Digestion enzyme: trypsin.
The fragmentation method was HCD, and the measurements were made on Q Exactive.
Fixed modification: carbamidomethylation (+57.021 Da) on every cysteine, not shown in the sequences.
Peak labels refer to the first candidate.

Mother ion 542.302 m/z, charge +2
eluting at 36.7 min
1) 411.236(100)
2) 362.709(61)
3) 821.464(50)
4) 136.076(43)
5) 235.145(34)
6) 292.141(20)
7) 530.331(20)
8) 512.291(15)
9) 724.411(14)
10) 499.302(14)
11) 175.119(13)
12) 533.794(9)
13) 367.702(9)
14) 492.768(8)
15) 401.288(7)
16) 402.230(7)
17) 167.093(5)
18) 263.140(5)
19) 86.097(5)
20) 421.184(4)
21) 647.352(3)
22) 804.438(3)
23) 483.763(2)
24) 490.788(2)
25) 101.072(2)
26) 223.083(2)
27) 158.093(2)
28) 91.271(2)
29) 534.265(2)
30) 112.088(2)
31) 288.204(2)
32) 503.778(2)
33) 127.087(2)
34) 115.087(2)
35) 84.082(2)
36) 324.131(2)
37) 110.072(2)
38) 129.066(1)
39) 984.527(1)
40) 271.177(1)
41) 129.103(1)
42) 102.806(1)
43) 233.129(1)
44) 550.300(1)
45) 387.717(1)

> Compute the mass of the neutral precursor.
Computed: 1082.589 Da. Method: (m/z − 1.00728) × 2.

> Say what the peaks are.
- Imm-Y, 136.08
- y4, 530.33
- y1, 175.12
- precursor-NH3(2+), 533.79
- y3, 401.29
- Imm-L/I, 86.10
- y1-NH3, 158.09
- Imm-R-NH3, 112.09
- y2, 288.20
- y2-NH3, 271.18

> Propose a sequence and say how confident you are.
#1 RYSFEILR (98%)

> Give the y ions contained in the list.
y1, y2, y3 and y4.